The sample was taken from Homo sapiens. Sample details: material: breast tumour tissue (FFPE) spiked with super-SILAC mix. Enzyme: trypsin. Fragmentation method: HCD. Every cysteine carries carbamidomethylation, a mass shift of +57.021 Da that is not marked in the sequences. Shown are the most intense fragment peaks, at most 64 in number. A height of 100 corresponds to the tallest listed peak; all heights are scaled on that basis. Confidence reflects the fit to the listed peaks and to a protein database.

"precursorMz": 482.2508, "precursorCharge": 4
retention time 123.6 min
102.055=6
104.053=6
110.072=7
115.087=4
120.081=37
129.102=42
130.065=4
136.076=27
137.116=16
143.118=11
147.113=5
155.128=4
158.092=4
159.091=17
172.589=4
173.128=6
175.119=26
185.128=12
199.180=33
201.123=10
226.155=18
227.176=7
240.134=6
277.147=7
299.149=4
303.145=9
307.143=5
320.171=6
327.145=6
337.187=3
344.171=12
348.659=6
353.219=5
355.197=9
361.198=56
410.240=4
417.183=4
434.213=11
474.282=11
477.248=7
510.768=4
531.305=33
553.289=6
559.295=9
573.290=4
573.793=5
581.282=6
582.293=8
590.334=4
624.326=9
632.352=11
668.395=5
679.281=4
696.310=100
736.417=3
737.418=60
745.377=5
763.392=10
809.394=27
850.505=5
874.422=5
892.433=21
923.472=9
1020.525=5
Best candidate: YRNFDIPKEMTGIWR, probability 99%
Modifications: none
Elemental formula: C88H132N24O23S
Precursor error: +6.4 ppm
Backbone bonds with an ion: 13 of 14
Source protein: Chloride intracellular channel protein 4 (CLIC4, Q9Y696)
Location: 205-219
Taxon: Homo sapiens
Matched peaks: [(696.310, "b5"), (361.198, "y2"), (120.081, "imm. F"), (531.305, "y4"), (136.076, "imm. Y"), (809.394, "b6"), (175.119, "y1"), (892.433, "y7"), (226.155, "internal PK"), (159.091, "imm. W"), (344.171, "y2-NH3"), (632.352, "y5"), (434.213, "b3"), (474.282, "y3"), (763.392, "y6"), (303.145, "b2-NH3"), (559.295, "y9++"), (355.197, "internal PKE"), (582.293, "b9++"), (320.171, "b2"), (581.282, "b4"), (348.659, "b5++"), (102.055, "imm. E"), (104.053, "imm. M"), (553.289, "a4"), (1020.525, "y8"), (874.422, "y7-H2O"), (745.377, "y6-H2O"), (573.793, "b9-H2O++ 13C"), (573.290, "b9-H2O++"), (158.092, "y1-NH3"), (679.281, "b5-NH3"), (172.589, "y2-NH3++"), (510.768, "y8++"), (337.187, "internal PKE-H2O")]